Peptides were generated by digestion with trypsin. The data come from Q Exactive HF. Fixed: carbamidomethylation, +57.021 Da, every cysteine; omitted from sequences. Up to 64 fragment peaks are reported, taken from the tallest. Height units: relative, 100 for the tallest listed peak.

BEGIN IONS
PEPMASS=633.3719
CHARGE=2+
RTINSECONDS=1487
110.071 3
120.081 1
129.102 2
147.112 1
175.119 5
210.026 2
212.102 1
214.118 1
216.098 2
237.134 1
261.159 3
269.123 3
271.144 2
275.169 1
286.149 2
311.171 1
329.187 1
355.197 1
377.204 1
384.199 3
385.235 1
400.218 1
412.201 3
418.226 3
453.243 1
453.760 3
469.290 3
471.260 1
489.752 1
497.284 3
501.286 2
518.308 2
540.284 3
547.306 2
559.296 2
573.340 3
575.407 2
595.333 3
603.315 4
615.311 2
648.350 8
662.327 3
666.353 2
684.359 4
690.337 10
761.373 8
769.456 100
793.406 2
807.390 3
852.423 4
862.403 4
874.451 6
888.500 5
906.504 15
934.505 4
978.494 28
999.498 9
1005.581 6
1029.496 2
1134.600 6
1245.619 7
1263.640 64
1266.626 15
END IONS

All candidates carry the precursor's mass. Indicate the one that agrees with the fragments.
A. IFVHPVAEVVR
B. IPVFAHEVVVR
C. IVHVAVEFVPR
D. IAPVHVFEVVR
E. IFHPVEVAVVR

IFVHPVAEVVR, option A. b and y ions matched to peaks: 9 for A, 1 for B, 2 for C, 2 for D and 3 for E.

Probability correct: 99%
Fragment ions: 110.07 H immonium | 120.08 F immonium | 175.12 y1 | 261.16 b2 | 384.20 FVH internal | 385.24 y7^2+ | 453.76 y8^2+ | 469.29 a4 | 497.28 b4 | 573.34 y5 | 769.46 y7 | 888.50 y8-H2O | 906.50 y8 | 1005.58 y9
Further peaks fit a co-eluting peptide: AAATGVAAAAGSQLASAQEAGK [z=3] - 147.11 y1 | 214.12 b3 | 275.17 y3 | 690.34 y7 | 761.37 y8